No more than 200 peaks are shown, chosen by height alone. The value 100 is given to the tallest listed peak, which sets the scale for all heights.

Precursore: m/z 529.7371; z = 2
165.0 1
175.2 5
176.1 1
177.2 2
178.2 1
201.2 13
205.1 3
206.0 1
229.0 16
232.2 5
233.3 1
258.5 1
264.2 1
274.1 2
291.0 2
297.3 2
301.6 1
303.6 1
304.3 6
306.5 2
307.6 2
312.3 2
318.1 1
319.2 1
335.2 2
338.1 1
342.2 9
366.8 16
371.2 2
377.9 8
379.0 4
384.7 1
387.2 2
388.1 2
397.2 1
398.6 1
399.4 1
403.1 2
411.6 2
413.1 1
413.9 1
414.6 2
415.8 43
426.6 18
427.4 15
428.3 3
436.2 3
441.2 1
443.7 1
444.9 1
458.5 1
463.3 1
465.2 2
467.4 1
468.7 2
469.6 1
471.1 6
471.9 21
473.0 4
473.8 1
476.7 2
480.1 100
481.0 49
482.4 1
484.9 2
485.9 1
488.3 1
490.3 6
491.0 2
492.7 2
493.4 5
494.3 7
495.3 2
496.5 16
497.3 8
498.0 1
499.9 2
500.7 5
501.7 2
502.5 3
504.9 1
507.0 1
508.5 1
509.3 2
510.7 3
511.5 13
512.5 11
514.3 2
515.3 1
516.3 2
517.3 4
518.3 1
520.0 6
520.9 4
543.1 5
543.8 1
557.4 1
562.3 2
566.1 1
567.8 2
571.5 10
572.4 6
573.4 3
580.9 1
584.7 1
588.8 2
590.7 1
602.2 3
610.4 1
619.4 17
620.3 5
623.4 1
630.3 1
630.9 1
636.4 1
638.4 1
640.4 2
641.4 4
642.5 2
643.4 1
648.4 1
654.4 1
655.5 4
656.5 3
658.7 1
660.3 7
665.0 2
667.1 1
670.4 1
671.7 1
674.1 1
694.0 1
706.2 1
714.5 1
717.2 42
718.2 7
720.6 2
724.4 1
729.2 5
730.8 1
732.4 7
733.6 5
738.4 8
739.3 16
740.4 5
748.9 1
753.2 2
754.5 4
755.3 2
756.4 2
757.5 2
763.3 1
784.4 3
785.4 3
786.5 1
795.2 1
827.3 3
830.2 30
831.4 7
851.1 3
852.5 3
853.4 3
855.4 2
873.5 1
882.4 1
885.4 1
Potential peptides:
1. DLLGS(+79.97)GGFGR	near certain, 99%
Modifications: phosphorylation on S5
Elemental formula: C42H68N13O17P
Calculated mass: 1057.4594 Da
Error: +0.3 ppm
Explained intensity: 30%
Backbone bonds with an ion: 6 of 9
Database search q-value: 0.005
What each peak is: y8++ = 415.8; y7 = 717.2; y8 = 830.2; y7-H3PO4 = 619.4; y8-H3PO4++ = 366.8; b2 = 229.0; a2 = 201.2; b3 = 342.2; y8 iso1 = 831.4; y7 iso1 = 718.2; y6 = 660.3; y8-H3PO4 = 732.4; y2 = 232.2; y7-H3PO4 iso1 = 620.3; y1 = 175.2; b8-H3PO4 = 729.2; b8 = 827.3; y4 = 436.2; a4 = 371.2

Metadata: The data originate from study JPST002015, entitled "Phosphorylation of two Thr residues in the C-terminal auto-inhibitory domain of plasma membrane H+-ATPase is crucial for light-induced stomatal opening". Species sampled: Arabidopsis thaliana. Sample details: material: guard cell protoplasts; extract: phosphopeptides (HAMMOC enrichment). Proteins were cut into peptides with trypsin. The experiment used LTQ Orbitrap as its mass spectrometer. Fragment masses are of low resolution, good to about 0.5 m/z.